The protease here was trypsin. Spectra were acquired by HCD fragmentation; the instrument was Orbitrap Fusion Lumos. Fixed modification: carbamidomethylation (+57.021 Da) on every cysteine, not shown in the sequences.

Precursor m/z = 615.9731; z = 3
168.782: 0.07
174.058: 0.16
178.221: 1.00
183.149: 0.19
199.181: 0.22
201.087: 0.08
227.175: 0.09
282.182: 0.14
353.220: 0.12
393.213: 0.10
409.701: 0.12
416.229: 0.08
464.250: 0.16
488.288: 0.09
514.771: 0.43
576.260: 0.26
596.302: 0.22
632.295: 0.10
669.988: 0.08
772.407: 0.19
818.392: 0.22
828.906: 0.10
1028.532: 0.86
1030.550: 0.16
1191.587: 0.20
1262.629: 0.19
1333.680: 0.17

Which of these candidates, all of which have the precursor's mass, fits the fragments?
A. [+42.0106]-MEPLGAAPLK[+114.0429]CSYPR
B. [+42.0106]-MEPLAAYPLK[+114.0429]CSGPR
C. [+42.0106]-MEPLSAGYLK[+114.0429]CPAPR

Best fit: B

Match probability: 99%
Peak identities: b9 1028.532; y8++ 514.771; y5 576.260; y9++ 596.302; y6 818.392; y9 1191.587; y13++ 772.407; y10 1262.629; y11 1333.680; b1 174.058; internal PLA 282.182; internal PLAA 353.220; y6++ 409.701; y4 416.229